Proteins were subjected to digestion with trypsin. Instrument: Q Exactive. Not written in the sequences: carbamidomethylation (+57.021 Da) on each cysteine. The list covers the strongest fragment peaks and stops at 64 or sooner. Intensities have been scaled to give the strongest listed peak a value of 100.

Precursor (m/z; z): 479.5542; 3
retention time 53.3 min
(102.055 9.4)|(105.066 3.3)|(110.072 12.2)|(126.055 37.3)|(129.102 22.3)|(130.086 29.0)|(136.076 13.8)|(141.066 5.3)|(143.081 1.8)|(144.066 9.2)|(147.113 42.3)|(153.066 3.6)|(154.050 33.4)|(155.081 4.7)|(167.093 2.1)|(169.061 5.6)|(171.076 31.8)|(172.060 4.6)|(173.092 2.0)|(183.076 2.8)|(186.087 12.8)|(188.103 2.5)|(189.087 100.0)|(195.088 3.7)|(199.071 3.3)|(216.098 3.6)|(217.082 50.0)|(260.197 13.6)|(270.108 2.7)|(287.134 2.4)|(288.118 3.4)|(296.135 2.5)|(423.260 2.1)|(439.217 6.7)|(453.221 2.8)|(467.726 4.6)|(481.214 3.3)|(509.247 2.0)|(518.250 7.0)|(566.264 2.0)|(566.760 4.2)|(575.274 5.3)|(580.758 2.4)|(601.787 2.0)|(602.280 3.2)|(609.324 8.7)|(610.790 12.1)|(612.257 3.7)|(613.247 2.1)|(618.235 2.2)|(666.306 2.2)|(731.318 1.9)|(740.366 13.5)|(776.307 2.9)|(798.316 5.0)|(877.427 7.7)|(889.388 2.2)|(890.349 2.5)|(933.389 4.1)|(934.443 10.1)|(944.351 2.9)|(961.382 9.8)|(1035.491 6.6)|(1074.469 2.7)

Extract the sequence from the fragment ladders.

A neutral mass of 1435.641 Da follows from the precursor at m/z 479.5542 with charge 3+.

Beginning at water plus a proton (19.018), read the y ions from the C-terminus:
y1 147.113: +128.095 = K
y2 260.197: +113.084 = L/I
y3 423.260: +163.063 = Y
y? 609.324: +186.064 = a gap that could be W, or A + D, or E + G
y? 740.366: +131.042 = M
y? 877.427: +137.061 = H
y? 934.443: +57.016 = G
y? 1035.491: +101.048 = T
From the end of the y ladder to the whole peptide (MH+): 401.16 = a gap of unknown composition

b series, read from the N-terminus, beginning at a proton (1.007):
b2 217.082: +216.075 = a gap that could be D + T, or E + S
b3 288.118: +71.036 = A

Between the cleavages of b 288.118 and y 1035.491, by the precursor mass: 114.05 = N

Together the steps give {216.075}ANTGHM{186.064}YLK, with each open stretch written as its mass. Any L could be I.

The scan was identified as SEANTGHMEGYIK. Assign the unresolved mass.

- SE: calculated 216.075, observed 216.075
- EG: calculated 186.064, observed 186.064
Peptide mass: 1435.640 Da (calculated).

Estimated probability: 0.99
Annotated peaks: 102.055 [imm(E)]; 110.072 [imm(H)]; 129.102 [y1-H2O]; 130.086 [y1-NH3]; 136.076 [imm(Y)]; 147.113 [y1]; 167.093 [int GH-CO]; 186.087 [int AN]; 188.103 [int NT-CO]; 189.087 [a2]; 195.088 [int GH]; 199.071 [b2-H2O]; 216.098 [int NT]; 217.082 [b2]; 260.197 [y2]; 270.108 [b3-H2O]; 287.134 [int ANT]; 288.118 [b3]; 296.135 [int TGH]; 423.260 [y3]; 439.217 [y7^2]; 467.726 [y8^2]; 509.247 [y9-H2O^2]; 518.250 [y9^2]; 566.264 [y10-H2O^2]; 566.760 [y10-NH3^2]; 575.274 [y10^2]; 601.787 [y11-H2O^2]; 602.280 [y11-NH3^2]; 609.324 [y5]; 610.790 [y11^2]; 666.306 [y12-H2O^2]; 740.366 [y6]; 877.427 [y7]; 934.443 [y8]; 1035.491 [y9]